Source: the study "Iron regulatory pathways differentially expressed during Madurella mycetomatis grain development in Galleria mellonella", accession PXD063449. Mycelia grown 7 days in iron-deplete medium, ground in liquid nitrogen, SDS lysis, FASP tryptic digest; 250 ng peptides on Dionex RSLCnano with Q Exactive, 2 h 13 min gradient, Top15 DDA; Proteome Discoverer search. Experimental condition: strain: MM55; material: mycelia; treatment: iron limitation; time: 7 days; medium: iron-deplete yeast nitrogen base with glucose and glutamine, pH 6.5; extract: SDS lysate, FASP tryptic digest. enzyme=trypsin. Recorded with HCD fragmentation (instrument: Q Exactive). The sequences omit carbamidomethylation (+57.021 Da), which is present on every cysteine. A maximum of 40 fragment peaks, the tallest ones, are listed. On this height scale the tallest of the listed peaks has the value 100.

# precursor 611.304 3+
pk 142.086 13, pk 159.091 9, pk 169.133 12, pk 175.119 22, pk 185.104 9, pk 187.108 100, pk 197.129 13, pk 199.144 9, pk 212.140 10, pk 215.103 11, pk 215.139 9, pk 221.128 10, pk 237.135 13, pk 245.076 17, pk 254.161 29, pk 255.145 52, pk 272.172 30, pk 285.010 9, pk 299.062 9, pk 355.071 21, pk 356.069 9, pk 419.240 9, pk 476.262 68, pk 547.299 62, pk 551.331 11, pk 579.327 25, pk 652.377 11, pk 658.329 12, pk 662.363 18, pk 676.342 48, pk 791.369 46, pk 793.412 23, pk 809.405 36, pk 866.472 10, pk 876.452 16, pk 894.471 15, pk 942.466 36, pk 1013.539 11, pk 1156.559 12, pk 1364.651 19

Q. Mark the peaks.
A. 169.133 internal-VP-CO, 175.119 y1+, 187.108 a2+, 197.129 internal-VP, 215.103 b2+, 245.076 internal-DE, 254.161 y2-H2O+, 255.145 y2-NH3+, 272.172 y2+, 419.240 y3+, 476.262 y4+, 547.299 y5+, 579.327 internal-PRPVE, 658.329 y6-H2O+, 676.342 y6+, 791.369 y7+, 809.405 y14++, 866.472 a8+, 876.452 b8-H2O+, 894.471 b8+, 1156.559 b10+, 1364.651 y12+

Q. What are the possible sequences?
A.
#1 DVPRPVETFDEAGFPR (0.99)

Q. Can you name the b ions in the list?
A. b2, b8 and b10.

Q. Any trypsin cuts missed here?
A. None present.

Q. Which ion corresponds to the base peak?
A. Assignment for m/z 187.108: a2+, i.e. the first 2 residues (DV), charge 1+, minus CO.